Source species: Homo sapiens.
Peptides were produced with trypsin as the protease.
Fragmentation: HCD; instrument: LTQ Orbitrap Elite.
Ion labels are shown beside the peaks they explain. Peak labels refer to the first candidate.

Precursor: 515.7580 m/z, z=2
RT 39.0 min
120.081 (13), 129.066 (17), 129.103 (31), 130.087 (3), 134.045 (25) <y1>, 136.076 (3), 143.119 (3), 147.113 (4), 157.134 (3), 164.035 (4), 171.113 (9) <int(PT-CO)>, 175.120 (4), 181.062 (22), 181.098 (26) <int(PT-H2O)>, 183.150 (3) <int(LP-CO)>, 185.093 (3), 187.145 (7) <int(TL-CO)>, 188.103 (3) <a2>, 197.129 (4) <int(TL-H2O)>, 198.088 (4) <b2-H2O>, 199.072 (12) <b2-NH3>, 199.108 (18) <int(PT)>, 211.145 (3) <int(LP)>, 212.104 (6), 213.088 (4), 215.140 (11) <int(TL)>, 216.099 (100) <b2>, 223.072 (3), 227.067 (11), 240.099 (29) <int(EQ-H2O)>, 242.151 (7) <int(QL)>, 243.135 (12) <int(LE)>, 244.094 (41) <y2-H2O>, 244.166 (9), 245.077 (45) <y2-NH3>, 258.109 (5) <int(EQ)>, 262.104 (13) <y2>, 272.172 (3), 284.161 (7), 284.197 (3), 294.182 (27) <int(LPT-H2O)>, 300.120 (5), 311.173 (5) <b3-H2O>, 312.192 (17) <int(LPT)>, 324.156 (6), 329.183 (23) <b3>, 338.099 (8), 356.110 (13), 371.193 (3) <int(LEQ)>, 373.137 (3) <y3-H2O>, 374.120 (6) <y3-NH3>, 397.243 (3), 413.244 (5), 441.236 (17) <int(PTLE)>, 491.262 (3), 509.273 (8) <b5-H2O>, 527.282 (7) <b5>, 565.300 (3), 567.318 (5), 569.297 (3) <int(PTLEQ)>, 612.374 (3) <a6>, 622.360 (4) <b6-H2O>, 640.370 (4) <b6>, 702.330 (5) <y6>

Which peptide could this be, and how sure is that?
1. SQLPTLEQD - secure, 99%

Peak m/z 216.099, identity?
For m/z 216.099, the assignment is b2: the first 2 residues (SQ), charge 1+.

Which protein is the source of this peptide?
Transcriptional coactivator YAP1 (YAP1, P46937), residues 350 to 358.

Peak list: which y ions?
y1, y2 and y6.

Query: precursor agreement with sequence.
Calculated m/z 515.7562 implies an error of +3.5 ppm.